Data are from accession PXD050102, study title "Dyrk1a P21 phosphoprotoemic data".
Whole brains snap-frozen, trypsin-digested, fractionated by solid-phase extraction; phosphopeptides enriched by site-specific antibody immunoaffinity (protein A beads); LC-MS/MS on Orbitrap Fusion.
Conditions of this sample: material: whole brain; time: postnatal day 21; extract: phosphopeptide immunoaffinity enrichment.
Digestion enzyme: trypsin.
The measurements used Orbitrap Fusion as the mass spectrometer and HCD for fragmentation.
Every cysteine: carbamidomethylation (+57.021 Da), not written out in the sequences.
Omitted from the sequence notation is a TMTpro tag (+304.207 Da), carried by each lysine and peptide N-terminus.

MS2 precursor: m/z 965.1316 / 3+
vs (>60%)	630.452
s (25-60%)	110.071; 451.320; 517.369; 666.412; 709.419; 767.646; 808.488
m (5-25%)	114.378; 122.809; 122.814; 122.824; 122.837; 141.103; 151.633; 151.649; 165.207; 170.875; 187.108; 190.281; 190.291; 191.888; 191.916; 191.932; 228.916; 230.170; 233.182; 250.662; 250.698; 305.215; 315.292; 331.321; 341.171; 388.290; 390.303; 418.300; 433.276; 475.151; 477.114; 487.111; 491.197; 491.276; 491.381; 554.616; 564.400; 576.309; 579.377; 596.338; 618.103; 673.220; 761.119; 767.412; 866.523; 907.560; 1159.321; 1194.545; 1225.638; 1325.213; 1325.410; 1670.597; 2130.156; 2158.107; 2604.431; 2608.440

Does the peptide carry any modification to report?
Yes, it carries oxidation on M8 and phosphorylation on S13.

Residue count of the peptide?
It contains 19 residues.

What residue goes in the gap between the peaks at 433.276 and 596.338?
Here the gap is 163.062, a match for tyrosine (Y) with its residue mass of 163.063.

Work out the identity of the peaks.
451.320,y1
808.488,b4
666.412,y3
709.419,b3
596.338,b2
907.560,b5
491.276,y6(2+)
433.276,b1
305.215,cleaved tag
579.377,y2
866.523,y5

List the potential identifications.
1. QYIVVQDM[+15.9949]DDAFS[+79.9663]DSLSQK (confidence 95%)

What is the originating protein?
SLIT-ROBO Rho GTPase-activating protein 3 (Srgap3, Q812A2), residues 796 to 814.

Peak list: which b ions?
b1, b2, b3, b4 and b5.

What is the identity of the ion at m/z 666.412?
Peak m/z 666.412 -> y3: the last 3 residues (SQK), charge 1+.